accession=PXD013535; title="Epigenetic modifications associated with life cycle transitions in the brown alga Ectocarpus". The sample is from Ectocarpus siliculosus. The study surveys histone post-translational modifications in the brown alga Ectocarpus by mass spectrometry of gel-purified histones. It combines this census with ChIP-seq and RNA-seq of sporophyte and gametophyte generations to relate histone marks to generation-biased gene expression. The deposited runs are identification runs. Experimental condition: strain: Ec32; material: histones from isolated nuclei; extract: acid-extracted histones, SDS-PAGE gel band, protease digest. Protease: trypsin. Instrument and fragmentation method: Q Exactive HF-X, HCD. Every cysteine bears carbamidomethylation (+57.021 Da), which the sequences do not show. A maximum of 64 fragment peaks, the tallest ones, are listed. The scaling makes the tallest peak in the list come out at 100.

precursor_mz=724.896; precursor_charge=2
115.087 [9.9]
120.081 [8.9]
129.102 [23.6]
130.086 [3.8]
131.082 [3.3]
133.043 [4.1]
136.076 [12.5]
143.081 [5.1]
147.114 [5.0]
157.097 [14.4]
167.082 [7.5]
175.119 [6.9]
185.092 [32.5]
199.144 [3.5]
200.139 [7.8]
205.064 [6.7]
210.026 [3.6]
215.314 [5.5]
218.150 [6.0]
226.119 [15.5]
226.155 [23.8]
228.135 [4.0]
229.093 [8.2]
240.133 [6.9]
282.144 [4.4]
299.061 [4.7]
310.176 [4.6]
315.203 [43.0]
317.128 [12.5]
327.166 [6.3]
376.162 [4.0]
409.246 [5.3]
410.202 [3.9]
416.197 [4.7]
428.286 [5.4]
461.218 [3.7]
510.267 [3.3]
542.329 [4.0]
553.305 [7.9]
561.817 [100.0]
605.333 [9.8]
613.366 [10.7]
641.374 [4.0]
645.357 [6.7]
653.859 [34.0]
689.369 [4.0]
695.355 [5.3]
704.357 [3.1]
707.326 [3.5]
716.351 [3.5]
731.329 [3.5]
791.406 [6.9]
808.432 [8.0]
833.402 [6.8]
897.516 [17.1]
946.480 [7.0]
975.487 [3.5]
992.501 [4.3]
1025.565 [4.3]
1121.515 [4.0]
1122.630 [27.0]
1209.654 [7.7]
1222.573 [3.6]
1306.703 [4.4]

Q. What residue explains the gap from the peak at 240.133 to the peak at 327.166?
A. The step is 87.033; serine (S) has residue mass 87.032 and matches it.

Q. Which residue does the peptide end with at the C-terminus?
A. Alanine (A)

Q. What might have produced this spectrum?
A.
  AAPSPQGNIANLPKA | near certain

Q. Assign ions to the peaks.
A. a2 (115.087), b2 (143.081), int PS-CO (157.097), int PS-H2O (167.082), int PS (185.092), y2-H2O (200.139), y2 (218.150), int PQ (226.119), int PK (226.155), int NI (228.135), b3 (240.133), int PSP (282.144), y3 (315.203), b4 (327.166), int PSPQ (410.202), y4 (428.286), int PQGNI (510.267), y5 (542.329), y11-NH3^2+ (553.305), y11^2+ (561.817), y12^2+ (605.333), y6 (613.366), y13^2+ (653.859), y9 (897.516), y10 (1025.565), y11 (1122.630), y12 (1209.654), y13 (1306.703)

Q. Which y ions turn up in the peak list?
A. y2, y3, y4, y5, y6, y9, y10, y11, y12 and y13.